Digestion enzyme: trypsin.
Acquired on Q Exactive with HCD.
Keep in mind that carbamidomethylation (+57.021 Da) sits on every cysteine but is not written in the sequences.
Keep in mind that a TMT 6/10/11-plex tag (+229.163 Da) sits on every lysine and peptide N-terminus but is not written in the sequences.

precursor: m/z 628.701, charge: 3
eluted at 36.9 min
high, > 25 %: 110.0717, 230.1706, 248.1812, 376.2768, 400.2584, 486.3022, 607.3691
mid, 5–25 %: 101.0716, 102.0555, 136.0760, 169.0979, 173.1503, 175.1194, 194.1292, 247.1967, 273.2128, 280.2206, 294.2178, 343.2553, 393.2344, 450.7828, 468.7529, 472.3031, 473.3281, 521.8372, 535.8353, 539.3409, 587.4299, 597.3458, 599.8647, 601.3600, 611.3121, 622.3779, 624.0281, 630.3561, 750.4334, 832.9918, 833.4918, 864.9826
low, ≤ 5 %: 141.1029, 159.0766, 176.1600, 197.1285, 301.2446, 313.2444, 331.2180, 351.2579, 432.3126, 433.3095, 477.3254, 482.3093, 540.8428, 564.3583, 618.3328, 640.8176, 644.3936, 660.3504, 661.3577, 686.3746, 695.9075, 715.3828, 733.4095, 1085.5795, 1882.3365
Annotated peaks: 376.2768 y1, 539.3409 y2, 686.3746 y3, 1085.5795 y7, 587.4299 b1, 294.2178 b1^2+, 400.2584 b3^2+, 450.7828 b4^2+, 486.3022 b5^2+, 535.8353 b6^2+, 599.8647 b7^2+, 622.3779 y3-CH4SO, 750.4334 y4-CH4SO, 607.3691 precursor-CH4SO^3+, 101.0716 immonium Q, 136.0760 immonium Y, 230.1706 cleaved tag
Peptide candidates:
* KPDTAVQM[Oxidation]YK (confident, 99%)
Modified residues: oxidation on M8
Monoisotopic mass: 1883.0795 Da
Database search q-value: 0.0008
Order not shown by the fragments: P2-D3